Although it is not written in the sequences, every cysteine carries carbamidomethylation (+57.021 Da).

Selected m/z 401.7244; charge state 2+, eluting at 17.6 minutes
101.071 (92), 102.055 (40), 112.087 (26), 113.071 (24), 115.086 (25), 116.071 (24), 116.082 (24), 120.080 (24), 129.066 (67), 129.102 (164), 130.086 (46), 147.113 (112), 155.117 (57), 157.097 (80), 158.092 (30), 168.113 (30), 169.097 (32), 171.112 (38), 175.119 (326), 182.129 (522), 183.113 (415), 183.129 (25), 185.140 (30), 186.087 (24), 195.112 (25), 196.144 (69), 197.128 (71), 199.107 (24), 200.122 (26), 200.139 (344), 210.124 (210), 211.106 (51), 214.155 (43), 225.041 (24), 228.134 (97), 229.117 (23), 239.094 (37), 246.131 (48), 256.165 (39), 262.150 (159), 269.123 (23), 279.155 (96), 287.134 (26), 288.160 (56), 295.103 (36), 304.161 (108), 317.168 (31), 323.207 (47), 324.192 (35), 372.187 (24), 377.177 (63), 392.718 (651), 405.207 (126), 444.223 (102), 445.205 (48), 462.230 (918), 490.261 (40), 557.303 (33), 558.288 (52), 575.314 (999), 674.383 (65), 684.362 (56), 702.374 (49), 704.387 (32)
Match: QVLGTER (confidence 0.99)
Calculated monoisotopic mass: 801.4345 Da
Share of listed intensity explained: 63%
Protein match: non-specific serine/threonine protein kinase (AXG93_2587s1380, A0A176WSA1)
Protein's organism: Marchantia polymorpha
Residues the ladder does not order: none
Ions assigned: 175.119: y1, 304.161: y2, 405.207: y3, 462.230: y4, 575.314: y5, 288.160: y5^2+, 674.383: y6, 228.134: b2, 158.092: y1-NH3, 287.134: y2-NH3, 444.223: y4-H2O, 445.205: y4-NH3, 557.303: y5-H2O, 558.288: y5-NH3, 279.155: y5-H2O^2+, 210.124: b2-H2O, 211.106: b2-NH3, 323.207: b3-H2O, 324.192: b3-NH3, 101.071: a1, 200.139: a2, 392.718: parent-H2O^2+, 171.112: internal LG, 102.055: E immonium, 112.087: R-NH3 immonium

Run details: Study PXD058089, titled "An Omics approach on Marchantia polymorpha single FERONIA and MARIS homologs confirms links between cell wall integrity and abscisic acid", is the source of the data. The sample was sourced from Marchantia polymorpha. Recorded for this sample: run type: fraction series; material: thallus with rhizoids; pooled conditions: Tak-1, Tak-2, Mpfer-1, Mpmri-1; extract: strong cation exchange fractionation; fraction: SCX fraction 6. Digestion: trypsin. MS/MS on Q Exactive Plus, fragmentation by HCD.